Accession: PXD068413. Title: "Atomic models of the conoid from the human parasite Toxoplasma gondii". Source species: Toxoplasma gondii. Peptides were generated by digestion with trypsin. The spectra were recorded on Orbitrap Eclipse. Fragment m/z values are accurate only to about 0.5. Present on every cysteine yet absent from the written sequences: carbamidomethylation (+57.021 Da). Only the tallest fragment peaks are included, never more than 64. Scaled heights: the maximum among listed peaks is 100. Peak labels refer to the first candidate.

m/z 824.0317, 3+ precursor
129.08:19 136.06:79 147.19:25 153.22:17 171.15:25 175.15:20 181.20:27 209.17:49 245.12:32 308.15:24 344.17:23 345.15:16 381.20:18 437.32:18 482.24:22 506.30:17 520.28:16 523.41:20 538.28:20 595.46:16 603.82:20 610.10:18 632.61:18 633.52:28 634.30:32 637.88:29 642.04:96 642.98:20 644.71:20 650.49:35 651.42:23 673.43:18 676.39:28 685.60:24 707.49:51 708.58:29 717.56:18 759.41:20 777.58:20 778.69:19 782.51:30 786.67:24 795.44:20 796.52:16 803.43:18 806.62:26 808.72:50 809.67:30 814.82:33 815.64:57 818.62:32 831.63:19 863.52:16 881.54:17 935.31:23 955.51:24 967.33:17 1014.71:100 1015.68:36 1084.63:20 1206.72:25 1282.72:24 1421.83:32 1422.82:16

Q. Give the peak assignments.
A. y1 (147.19) | y3 (381.20) | y4 (482.24) | y6 (650.49) | y7 (707.49) | y8 (808.72) | y9 (955.51) | y10 (1084.63) | y12 (1282.72) | y12 2+ (642.04) | y13 2+ (685.60) | y15 2+ (795.44) | y18 2+ (967.33) | b3 (308.15) | b4 (437.32) | b5 (538.28) | b7 (782.51) | b8 (881.54) | y13-H2O 2+ (676.39) | y15-H2O 2+ (786.67) | b5-H2O (520.28) | b8-H2O (863.52) | b12-H2O 2+ (634.30) | immonium Y (136.06) | y7 isotope (708.58) | y8 isotope (809.67)

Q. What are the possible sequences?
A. SGYETPM(ox)VYGSPTEM(ox)TGPATYAK [99%]

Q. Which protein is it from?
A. Transmembrane protein (TGME49_247780, A0A125YS57), residues 239 to 261.

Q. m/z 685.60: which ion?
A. That's y13 2+ at m/z 685.60, in other words the last 13 residues (SPTEMTGPATYAK), charge 2+.

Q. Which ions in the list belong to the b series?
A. b3, b4, b5, b7 and b8.